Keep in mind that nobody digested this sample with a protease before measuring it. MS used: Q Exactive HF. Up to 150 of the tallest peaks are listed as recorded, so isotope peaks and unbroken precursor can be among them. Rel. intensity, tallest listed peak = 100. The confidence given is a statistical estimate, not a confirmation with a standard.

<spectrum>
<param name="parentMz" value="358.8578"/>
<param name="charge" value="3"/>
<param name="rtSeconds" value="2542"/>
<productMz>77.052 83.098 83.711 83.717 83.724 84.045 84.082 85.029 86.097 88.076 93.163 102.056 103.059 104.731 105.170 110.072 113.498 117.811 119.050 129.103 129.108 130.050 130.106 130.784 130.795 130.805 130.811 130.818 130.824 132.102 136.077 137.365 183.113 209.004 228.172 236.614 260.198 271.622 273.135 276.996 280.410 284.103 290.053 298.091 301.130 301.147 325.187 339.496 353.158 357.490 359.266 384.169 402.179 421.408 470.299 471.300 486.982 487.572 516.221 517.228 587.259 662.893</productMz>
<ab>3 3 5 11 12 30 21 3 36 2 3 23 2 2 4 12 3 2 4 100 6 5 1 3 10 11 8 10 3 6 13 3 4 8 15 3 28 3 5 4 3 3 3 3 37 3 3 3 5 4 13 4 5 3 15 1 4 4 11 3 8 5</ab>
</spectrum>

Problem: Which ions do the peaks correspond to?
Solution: y1 at 132.10; y2 at 260.20; b2 at 301.13; b3 at 402.18; b4 at 516.22; b5 at 587.26; y4-H2O at 470.30; b3-H2O at 384.17; a2 at 273.14; internal HTN at 353.16; imm. E-H2O at 84.05; imm. K-NH3 at 84.08; imm. L/I at 86.10; imm. E at 102.06; imm. H at 110.07; imm. Y at 136.08; imm. E M+1 at 103.06; y4-H2O M+1 at 471.30; b4 M+1 at 517.23

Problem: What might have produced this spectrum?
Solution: YHTNAEVKL
Confidence in the match: high, 99%
Other contenders: -

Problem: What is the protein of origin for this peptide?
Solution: SH2 domain-containing protein 3C (SH2D3C, Q8N5H7), residues 793 to 801.

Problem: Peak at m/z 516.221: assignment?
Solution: The ion b4 gives the peak at m/z 516.221; it corresponds to the first 4 residues (YHTN), charge 1+.

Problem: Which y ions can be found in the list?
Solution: y1 and y2.

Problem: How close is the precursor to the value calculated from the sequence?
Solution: The deviation from the calculated m/z of 358.8575 is +0.9 ppm.